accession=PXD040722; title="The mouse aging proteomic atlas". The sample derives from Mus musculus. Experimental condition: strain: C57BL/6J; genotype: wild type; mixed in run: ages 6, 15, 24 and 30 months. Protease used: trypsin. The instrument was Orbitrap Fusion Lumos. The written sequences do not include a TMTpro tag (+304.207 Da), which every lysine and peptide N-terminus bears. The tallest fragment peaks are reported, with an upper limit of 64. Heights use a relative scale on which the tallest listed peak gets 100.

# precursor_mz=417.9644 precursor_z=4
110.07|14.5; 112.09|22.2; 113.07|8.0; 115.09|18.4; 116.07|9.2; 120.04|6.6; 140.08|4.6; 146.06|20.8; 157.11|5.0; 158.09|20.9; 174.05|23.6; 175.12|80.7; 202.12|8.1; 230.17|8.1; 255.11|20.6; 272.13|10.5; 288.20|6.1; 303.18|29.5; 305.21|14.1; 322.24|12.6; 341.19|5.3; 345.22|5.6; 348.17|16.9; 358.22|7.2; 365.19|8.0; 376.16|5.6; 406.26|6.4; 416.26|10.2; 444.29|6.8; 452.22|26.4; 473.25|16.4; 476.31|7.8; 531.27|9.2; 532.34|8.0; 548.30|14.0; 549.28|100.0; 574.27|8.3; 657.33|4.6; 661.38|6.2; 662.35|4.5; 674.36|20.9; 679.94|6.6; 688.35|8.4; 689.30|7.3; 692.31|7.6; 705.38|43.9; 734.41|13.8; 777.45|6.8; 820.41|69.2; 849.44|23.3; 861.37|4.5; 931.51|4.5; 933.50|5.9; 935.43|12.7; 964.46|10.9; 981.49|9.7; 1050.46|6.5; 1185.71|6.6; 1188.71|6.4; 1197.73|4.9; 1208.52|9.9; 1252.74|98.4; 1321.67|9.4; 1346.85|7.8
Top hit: RGTDDDRPSW[Trp->Kynurenin]R
Probability: 90%
Calculated monoisotopic mass: 1667.8300 Da; Precursor error: -0.9 ppm; Backbone bonds with an ion: 9 of 10; From protein: Eukaryotic translation initiation factor 3 subunit A (Eif3a, P23116); Observed mass: 1667.828 Da; Order taken from the database: G2-T3
Annotated peaks: 112.09: R-NH3 immonium | 157.11: y_1-H2O | 158.09: y_1-NH3 | 175.12: y_1 | 272.13: int DR | 305.21: whole tag | 341.19: int RPS | 348.17: y_2-NH3 | 365.19: y_2 | 452.22: y_3 | 531.27: y_4-H2O | 549.28: y_4 | 688.35: y_5-NH3 | 705.38: y_5 | 734.41: b_4 | 820.41: y_6 | 849.44: b_5 | 935.43: y_7 | 964.46: b_6 | 1050.46: y_8 | 1208.52: y_10